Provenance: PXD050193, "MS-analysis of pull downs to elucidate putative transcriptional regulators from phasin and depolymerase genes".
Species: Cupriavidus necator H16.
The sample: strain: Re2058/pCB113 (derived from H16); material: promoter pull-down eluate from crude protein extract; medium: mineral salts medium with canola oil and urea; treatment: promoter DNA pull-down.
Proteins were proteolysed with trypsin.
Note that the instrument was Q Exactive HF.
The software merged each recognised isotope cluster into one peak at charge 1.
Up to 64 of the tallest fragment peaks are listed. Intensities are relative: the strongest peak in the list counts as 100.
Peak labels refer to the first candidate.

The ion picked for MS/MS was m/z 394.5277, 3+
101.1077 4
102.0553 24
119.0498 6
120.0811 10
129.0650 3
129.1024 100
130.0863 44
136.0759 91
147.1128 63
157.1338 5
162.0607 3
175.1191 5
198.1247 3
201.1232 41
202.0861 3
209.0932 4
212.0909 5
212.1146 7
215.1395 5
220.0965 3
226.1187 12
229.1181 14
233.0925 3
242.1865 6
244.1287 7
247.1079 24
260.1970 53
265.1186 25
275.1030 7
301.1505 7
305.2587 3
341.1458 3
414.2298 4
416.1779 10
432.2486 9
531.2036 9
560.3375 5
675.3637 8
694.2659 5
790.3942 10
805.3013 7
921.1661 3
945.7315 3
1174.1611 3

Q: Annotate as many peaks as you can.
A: 147.1128 is y1+, 260.1970 is y2+, 432.2486 is y4+, 560.3375 is y5+, 675.3637 is y6+, 790.3942 is y7+, 229.1181 is b2+, 129.1024 is y1-H2O+, 130.0863 is y1-NH3+, 242.1865 is y2-H2O+, 201.1232 is a2+, 244.1287 is DK internal, 301.1505 is DKG internal, 416.1779 is DDKG internal, 101.1077 is imm K, 102.0553 is imm E, 136.0759 is imm Y

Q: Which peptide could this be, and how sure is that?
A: VEYDDKGDLK (0.99)

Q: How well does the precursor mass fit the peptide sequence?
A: Calc. m/z 394.5277, error +0.1 ppm.